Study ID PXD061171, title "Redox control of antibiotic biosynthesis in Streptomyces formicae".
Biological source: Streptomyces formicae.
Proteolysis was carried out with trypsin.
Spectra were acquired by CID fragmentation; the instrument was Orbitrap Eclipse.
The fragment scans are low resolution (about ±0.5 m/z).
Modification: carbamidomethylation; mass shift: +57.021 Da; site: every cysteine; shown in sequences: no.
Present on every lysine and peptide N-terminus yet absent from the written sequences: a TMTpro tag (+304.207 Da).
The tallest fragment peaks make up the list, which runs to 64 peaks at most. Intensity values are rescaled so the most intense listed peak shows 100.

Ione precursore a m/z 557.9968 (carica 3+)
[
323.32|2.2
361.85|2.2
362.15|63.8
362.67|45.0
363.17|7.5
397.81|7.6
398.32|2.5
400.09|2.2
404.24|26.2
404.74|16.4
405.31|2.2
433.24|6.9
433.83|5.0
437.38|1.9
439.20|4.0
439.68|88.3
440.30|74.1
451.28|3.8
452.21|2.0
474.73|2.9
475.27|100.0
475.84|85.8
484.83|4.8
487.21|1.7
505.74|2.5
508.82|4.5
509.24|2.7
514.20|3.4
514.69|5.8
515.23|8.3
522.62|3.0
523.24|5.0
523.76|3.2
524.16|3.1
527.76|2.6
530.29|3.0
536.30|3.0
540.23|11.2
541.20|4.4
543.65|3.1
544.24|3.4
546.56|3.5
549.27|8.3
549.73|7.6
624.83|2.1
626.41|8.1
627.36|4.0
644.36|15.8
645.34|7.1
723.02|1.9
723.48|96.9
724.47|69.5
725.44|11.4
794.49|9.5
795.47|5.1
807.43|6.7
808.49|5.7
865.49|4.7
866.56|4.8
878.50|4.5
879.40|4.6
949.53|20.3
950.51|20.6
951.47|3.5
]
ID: EPLYAAPPLLQR
Match probability: 99%
Modified residues: only the fixed ones
Molecular formula: C72[13C]7H127N17[15N]2O20
Theoretical neutral mass: 1670.9680 Da
Mass error: +0.3 ppm
Cleavages seen: 5 of 11
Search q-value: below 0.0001
Order not fixed by the main ion series: E1-L3, P8-R12
Assignments:
ion	m/z
y6++	362.15
y7++	397.81
b4++	404.24
y8++	433.24
b6++	475.27
b7++	523.76
y5	626.41
y5 isotope	627.36
b3	644.36
b3 isotope	645.34
y6	723.48
y7	794.49
y7 isotope	795.47
b4	807.43
y8	865.49
b5	878.50
b6	949.53